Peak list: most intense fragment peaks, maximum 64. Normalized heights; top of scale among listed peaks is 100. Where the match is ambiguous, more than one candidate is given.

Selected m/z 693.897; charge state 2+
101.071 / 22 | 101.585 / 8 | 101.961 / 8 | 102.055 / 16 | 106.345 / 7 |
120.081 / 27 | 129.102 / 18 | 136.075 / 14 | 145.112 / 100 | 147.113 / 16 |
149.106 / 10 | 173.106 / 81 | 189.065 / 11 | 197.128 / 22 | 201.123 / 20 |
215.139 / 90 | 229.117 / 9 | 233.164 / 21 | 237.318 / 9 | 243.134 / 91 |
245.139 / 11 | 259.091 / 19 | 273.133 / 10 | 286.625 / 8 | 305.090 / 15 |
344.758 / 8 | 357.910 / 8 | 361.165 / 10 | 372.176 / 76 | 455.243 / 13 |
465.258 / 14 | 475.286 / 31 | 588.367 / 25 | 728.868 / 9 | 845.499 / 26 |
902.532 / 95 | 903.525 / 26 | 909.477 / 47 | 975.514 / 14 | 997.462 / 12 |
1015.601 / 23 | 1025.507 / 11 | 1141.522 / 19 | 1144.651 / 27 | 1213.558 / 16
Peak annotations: y1 at 147.113; y5 at 475.286; y6 at 588.367; y9 at 845.499; y10 at 902.532; y11 at 1015.601; y12 at 1144.651; b2 at 243.134; b3 at 372.176; y1-H2O at 129.102; a2 at 215.139; SI internal at 201.123; EE internal at 259.091; E immonium at 102.055
Sequence: LEEIGGSIIGGTIK (high, 99%)
Modifications: none
Elemental formula: C61H107N15O21
Share of listed intensity explained: 49%
Bond coverage: 7 of 13
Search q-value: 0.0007
Protein: Protoporphyrinogen oxidase (LOC112286442, A0A2K1LAX3)
Taxon: Physcomitrium patens
Measured neutral mass: 1385.779 Da

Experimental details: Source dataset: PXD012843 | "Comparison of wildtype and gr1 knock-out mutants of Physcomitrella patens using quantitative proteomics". The analysed material came from Physcomitrium patens. Conditions of this sample: material: protonema; treatment: high light; time: 1 h; mixed genotypes: wild type background (plastid roGFP2 sensor line) and gr1 knockout. Enzyme: trypsin. Run on Q Exactive, fragmented with HCD.